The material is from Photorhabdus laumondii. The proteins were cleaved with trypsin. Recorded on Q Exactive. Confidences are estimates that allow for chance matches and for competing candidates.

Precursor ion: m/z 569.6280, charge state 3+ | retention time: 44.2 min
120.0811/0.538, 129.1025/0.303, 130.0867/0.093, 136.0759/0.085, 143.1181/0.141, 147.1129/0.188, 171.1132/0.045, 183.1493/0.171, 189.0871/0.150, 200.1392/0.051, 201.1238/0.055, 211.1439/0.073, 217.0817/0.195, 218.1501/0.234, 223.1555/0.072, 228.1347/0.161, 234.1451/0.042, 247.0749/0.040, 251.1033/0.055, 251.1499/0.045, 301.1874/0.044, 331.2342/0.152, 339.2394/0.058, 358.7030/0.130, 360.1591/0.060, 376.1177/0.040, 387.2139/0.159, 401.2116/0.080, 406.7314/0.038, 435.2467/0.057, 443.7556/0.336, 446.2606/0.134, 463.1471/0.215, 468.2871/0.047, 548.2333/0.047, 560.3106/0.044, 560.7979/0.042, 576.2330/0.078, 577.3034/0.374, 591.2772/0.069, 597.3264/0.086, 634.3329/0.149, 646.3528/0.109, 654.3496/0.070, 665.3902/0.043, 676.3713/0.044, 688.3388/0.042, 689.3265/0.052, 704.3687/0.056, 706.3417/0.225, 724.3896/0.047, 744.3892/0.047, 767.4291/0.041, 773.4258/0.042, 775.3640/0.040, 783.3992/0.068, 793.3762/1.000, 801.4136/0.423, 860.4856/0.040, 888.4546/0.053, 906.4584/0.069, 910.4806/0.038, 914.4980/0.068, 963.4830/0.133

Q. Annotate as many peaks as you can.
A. 120.0811 (F immonium), 129.1025 (y(1)-H2O), 130.0867 (y(1)-NH3), 143.1181 (internal GI-CO), 147.1129 (y(1)), 171.1132 (internal GI), 183.1493 (a(2)), 189.0871 (internal SE-CO), 200.1392 (y(2)-H2O), 201.1238 (y(2)-NH3), 211.1439 (b(2)), 217.0817 (internal SE), 218.1501 (y(2)), 247.0749 (internal MD), 331.2342 (y(3)), 339.2394 (b(3)), 360.1591 (internal MDI), 376.1177 (internal EMD), 401.2116 (b(7)²⁺), 446.2606 (y(4)), 463.1471 (internal SEMD), 468.2871 (b(4)), 577.3034 (y(5)), 597.3264 (b(5)), 688.3388 (y(6)-H2O), 706.3417 (y(6)), 744.3892 (b(6)), 773.4258 (a(7)), 775.3640 (y(7)-H2O), 783.3992 (b(7)-H2O), 793.3762 (y(7)), 801.4136 (b(7)), 888.4546 (y(8)-H2O), 906.4584 (y(8)), 914.4980 (b(8)), 963.4830 (y(9))

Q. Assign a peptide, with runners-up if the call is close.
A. PLKEEFGISEMDIAK
Confidence: confident
Also possible: n/a